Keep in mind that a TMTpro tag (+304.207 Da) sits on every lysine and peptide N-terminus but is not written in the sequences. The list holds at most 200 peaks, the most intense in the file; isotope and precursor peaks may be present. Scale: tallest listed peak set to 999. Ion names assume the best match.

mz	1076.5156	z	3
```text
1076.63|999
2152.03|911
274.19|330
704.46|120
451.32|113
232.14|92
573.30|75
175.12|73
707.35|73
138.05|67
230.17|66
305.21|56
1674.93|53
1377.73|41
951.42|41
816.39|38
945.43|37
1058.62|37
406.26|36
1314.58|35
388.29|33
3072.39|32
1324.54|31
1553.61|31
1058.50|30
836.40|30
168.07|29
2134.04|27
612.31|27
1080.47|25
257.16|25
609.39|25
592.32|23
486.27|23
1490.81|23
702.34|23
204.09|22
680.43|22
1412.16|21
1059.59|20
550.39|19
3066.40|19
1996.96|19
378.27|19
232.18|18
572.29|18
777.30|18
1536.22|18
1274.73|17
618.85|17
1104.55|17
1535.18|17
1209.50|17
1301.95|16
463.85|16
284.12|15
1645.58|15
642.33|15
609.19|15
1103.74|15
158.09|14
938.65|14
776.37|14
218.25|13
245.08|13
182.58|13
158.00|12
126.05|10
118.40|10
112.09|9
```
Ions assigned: 175.12 (y1 +R) | 274.19 (y2 +V) | 486.27 (y4 +PD) | 573.30 (y5 +S) | 702.34 (y6 +E) | 816.39 (y7 +N) | 945.43 (y8 +E) | 1377.73 (y9 +K) | 1490.81 (y10 +L) | 1674.93 (y12 +AL) | 406.26 (b1 +T) | 592.32 (b3 +GE) | 707.35 (b4 +D) | 836.40 (b5 +E) | 951.42 (b6 +D) | 1080.47 (b7 +E) | 1209.50 (b8 +E) | 1324.54 (b9 +D) | 1553.61 (b11 +ND) | 158.09 (y1-NH3) | 257.16 (y2-NH3) | 378.27 (a1) | 112.09 (imm. R-NH3) | 305.21 (intact tag)
Suggested sequence: TGEDEDEEDNDALLKENESPDVR (0.99)
Monoisotopic mass: 3226.5246 Da; Precursor mass error: +0.1 ppm; Explained intensity: 27%; Cleavages seen: 18 of 22; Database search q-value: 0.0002; Protein's organism: Mus musculus

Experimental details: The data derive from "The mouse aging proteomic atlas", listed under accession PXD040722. Source species: Mus musculus. The proteins had been digested by trypsin. Analysis was carried out on Orbitrap Fusion Lumos.